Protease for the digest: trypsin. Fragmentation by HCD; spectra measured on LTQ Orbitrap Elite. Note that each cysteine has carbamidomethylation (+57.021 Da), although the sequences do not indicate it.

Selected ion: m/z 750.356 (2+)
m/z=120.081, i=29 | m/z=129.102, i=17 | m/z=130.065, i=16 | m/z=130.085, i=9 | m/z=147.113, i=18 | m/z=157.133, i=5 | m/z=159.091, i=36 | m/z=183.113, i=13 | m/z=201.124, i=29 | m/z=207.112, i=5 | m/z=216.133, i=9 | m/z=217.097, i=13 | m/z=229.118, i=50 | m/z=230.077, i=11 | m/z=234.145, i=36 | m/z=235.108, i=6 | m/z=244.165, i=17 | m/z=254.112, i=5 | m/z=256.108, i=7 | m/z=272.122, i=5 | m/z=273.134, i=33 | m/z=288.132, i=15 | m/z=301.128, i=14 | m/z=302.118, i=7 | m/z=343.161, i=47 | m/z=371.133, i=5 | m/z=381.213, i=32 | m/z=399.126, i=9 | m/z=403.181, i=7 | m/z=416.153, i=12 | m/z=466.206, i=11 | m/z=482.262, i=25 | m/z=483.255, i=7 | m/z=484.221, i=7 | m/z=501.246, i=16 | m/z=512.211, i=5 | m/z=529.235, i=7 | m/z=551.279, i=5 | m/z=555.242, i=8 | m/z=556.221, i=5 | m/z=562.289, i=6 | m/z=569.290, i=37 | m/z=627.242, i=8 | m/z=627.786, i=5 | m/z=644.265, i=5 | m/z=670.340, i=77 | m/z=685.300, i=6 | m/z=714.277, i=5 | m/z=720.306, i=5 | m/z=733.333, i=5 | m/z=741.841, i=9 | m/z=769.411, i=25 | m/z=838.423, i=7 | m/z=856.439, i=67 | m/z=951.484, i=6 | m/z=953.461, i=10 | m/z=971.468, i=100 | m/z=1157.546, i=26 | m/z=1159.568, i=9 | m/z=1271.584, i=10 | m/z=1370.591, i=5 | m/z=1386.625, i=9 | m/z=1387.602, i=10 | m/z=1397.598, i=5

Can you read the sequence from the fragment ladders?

From precursor m/z 750.356 and charge 2+, the neutral mass comes to 1498.697 Da.

y ions, from the C-terminus, starting at water plus a proton (19.018):
y1 147.113: +128.095 = K
y2 234.145: +87.032 = S
y3 381.213: +147.068 = F
y4 482.262: +101.049 = T
y5 569.290: +87.028 = S
y6 670.340: +101.050 = T
y7 769.411: +99.071 = V
y8 856.439: +87.028 = S
y9 971.468: +115.029 = D
y10 1157.546: +186.078 = W
y11 1271.584: +114.038 = N
y12 1386.625: +115.041 = D
Whole peptide (MH+) minus the last y ion: 113.08 = L/I

Series: b; read from: N-terminus; start: a proton (1.007):
b2 229.118: +228.111 = a gap that fits D + L/I, or E + V, or M + P (order open)
b3 343.161: +114.043 = N
b4 529.235: +186.074 = W
b5 644.265: +115.030 = D

It matches LDNWDSVTSTFSK, which is 1498.694 Da by calculation. The ladders do not distinguish L from I.

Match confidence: very strong, 99%
Peak annotations:
120.081 → F immonium
129.102 → y1-H2O+
130.085 → y1-NH3+
147.113 → y1+
159.091 → W immonium
201.124 → a2+
207.112 → FS-CO internal
216.133 → y2-H2O+
217.097 → FS-H2O internal
229.118 → b2+
230.077 → DN internal
234.145 → y2+
235.108 → FS internal
273.134 → NW-CO internal
301.128 → NW internal
343.161 → b3+
381.213 → y3+
403.181 → DSVT internal
416.153 → DNW internal
482.262 → y4+
501.246 → a4+
512.211 → b4-NH3+
529.235 → b4+
551.279 → y5-H2O+
569.290 → y5+
627.242 → b5-NH3+
627.786 → y11-NH3++
644.265 → b5+
670.340 → y6+
685.300 → y12-NH3++
714.277 → b6-NH3+
741.841 → parent-NH3++
769.411 → y7+
838.423 → y8-H2O+
856.439 → y8+
953.461 → y9-H2O+
971.468 → y9+
1157.546 → y10+
1271.584 → y11+
1386.625 → y12+